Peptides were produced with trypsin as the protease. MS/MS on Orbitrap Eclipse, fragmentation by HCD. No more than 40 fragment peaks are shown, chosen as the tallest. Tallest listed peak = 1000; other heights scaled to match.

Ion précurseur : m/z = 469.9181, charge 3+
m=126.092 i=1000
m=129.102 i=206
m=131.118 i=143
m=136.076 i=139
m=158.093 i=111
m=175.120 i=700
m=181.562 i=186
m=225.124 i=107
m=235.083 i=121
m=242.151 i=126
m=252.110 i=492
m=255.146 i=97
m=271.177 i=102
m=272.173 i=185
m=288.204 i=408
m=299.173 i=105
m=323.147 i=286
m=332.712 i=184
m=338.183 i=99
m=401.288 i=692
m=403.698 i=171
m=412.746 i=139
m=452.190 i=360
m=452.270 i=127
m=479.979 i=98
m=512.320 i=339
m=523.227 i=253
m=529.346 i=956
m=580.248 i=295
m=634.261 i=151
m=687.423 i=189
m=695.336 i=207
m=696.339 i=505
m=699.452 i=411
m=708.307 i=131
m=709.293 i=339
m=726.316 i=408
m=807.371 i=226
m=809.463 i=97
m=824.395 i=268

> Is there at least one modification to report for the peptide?
The answer is yes: acetylation on K8.

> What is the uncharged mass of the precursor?
1406.732 Da, calculated as (m/z − 1.00728) × 3.

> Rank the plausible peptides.
NHAEAGEK(ac)QLLR - 0.99

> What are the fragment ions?
mz,ion
126.09,immonium K(ac)-NH3
529.35,y4
175.12,y1
401.29,y3
252.11,b2
699.45,y5
288.20,y2
452.19,b4
512.32,y4-NH3
709.29,b7
580.25,b6
323.15,b3
523.23,b5
242.15,int(QL)
235.08,b2-NH3
158.09,y1-NH3
299.17,int(K(ac)Q)
271.18,y2-NH3

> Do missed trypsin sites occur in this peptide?
It has none.

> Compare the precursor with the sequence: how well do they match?
The m/z calculates to 469.9162, so the error is +4.1 ppm.

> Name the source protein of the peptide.
tRNA ligase (TRL1, P09880), residues 147 to 158.

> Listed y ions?
y1, y2, y3, y4 and y5.